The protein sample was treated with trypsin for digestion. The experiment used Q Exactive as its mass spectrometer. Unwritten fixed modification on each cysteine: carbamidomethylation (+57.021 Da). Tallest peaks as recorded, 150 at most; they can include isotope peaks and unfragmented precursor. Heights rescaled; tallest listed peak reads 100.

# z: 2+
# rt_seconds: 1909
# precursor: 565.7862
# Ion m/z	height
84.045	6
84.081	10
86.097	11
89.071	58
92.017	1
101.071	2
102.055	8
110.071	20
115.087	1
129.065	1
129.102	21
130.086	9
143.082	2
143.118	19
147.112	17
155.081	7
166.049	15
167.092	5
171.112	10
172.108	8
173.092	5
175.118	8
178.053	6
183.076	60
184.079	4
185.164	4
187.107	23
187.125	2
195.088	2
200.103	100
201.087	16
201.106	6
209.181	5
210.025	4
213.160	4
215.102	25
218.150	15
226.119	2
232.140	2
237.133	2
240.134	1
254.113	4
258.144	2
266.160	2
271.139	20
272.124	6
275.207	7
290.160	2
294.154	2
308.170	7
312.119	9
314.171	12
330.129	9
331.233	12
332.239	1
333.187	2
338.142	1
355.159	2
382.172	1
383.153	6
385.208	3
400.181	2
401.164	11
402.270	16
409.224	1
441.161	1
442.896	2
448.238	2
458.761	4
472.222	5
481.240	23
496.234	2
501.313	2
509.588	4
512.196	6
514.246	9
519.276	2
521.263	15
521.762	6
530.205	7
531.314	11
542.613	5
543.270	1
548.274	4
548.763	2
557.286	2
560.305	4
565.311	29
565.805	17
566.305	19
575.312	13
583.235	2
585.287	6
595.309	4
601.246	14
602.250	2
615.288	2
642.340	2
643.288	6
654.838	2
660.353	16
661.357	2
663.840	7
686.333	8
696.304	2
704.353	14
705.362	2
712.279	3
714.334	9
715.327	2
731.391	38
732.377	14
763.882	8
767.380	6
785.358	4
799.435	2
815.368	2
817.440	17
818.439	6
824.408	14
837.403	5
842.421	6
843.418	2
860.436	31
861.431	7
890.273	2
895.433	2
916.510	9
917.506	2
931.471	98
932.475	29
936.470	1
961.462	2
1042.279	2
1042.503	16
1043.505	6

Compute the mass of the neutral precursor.
Subtract 1.00728 from the m/z and multiply the result by 2: 1129.558 Da.

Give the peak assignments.
y1 147.112, y2 218.150, y3 331.233, y4 402.270, y5 531.314, y5^2 266.160, y6 660.353, y7 731.391, y8 860.436, y9 931.471, b2 200.103, b3 271.139, b4 400.181, y1-H2O 129.102, y1-NH3 130.086, y6-H2O 642.340, y8-H2O 842.421, y10-NH3 1042.503, y10-H2O^2 521.263, b2-NH3 183.076, b3-NH3 254.113, b4-H2O 382.172, b4-NH3 383.153, b6-NH3 583.235, b7-NH3 712.279, a2 172.108, AE-CO internal 173.092, AE internal 201.087, AEA internal 272.124, EAE-H2O internal 312.119, EAL internal 314.171, EAE internal 330.129, EALA internal 385.208, AEAE internal 401.164, immonium E-H2O 84.045, immonium K-NH3 84.081, immonium L/I 86.097, immonium Q 101.071, immonium E 102.055, b2-NH3 isotope 184.079, b2 isotope 201.106, y3 isotope 332.239, y10-H2O^2 isotope 521.762, y6 isotope 661.357, y8-H2O isotope 843.418, y9 isotope 932.475, y10-NH3 isotope 1043.505

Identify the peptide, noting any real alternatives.
AQAEAEEALAK
Confidence in the match: 99%
Next best: nothing close

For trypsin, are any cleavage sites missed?
Missed cleavages: none.

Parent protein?
ATP synthase subunit b (atpF, A0A9R0P567), residues 68 to 78.

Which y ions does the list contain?
y1, y2, y3, y4, y5, y6, y7, y8 and y9.